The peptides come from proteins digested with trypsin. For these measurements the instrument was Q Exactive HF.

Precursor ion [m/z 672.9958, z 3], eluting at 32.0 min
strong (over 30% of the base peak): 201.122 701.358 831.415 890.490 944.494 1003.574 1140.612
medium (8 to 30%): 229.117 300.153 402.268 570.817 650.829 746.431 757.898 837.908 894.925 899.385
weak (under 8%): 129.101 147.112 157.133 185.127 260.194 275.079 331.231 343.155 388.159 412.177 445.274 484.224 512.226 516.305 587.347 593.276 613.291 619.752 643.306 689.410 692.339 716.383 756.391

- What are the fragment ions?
  147.112: y1 +K | 260.194: y2 +I | 331.231: y3 +A | 402.268: y4 +A | 689.410: y7 +SSI | 746.431: y8 +G | 890.490: y10 +GS | 1003.574: y11 +L | 1140.612: y12 +H | 570.817: y12^2+ | 650.829: y13^2+ +C[Carbamidomethyl] | 701.358: y14^2+ +T | 757.898: y15^2+ +I | 837.908: y16^2+ +C[Carbamidomethyl] | 894.925: y17^2+ +N | 229.117: b2 +DL | 343.155: b3 +N | 129.101: y1-H2O | 692.339: y14-H2O^2+ | 201.122: a2 | 275.079: NC[Carbamidomethyl] internal | 388.159: LNC[Carbamidomethyl] internal | 512.226: ITC[Carbamidomethyl]H internal

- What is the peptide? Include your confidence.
  DLNC[Carbamidomethyl]ITC[Carbamidomethyl]HLGSGSSIAAIK, probability 99%
Likely interfering peptide: AIDVIDEAAAQVK (2+, m/z 671.86): 185.127: b2 | 300.153: b3 | 445.274: y4 | 516.305: y5 | 587.347: y6 | 716.383: y7 | 831.415: y8 | 944.494: y9